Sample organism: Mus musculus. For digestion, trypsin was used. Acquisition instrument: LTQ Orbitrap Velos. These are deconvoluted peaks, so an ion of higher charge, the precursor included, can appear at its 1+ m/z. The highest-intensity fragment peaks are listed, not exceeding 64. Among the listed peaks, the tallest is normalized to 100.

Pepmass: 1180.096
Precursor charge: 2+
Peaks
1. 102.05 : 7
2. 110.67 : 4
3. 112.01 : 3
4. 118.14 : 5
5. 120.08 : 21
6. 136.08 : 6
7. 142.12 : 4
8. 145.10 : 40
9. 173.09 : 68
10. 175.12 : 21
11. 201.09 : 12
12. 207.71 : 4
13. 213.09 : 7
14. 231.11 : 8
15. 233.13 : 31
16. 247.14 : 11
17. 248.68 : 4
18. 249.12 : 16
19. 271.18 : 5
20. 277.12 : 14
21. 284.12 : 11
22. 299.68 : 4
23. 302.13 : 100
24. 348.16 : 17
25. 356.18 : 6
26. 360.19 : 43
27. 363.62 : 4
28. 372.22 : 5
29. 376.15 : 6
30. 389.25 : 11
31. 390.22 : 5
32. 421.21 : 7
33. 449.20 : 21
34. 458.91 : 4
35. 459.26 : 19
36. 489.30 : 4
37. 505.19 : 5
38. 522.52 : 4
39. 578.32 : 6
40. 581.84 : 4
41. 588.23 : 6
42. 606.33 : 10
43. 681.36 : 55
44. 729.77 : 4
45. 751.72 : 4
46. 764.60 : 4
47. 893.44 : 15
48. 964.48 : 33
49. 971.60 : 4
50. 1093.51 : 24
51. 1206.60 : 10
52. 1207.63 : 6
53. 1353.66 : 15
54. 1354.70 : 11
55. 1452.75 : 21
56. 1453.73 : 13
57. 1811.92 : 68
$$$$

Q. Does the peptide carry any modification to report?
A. Nope.

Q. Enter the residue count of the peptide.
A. 20 residues.

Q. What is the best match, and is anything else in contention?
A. TAEFVPYVVFIEAPDYETLR
Probability: 0.99

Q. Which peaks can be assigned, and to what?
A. [(302.13, "b3"), (1811.92, "y15"), (173.09, "b2"), (681.36, "y5"), (360.19, "int(VPY)"), (145.10, "a2"), (964.48, "y8"), (1093.51, "y9"), (1452.75, "y12"), (120.08, "imm(F)"), (175.12, "y1"), (449.20, "b4"), (459.26, "int(VPYV)"), (348.16, "int(AEF)"), (249.12, "int(EF-CO)"), (893.44, "y7"), (1353.66, "y11"), (277.12, "int(EF)"), (201.09, "int(AE)"), (284.12, "b3-H2O"), (247.14, "int(FV)"), (389.25, "y3"), (606.33, "int(PYVVF)"), (1206.60, "y10"), (213.09, "int(PD)"), (102.05, "imm(E)"), (136.08, "imm(Y)"), (271.18, "y2-NH3"), (505.19, "int(PDYE)")]

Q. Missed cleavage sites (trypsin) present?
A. None.

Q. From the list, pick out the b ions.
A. b2, b3 and b4.

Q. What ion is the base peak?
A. The ion observed at m/z 302.13 is b3. It represents the first 3 residues (TAE), charge 1+.

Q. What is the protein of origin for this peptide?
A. MAGUK p55 subfamily member 2 (Mpp2, Q9WV34), residues 458 to 477.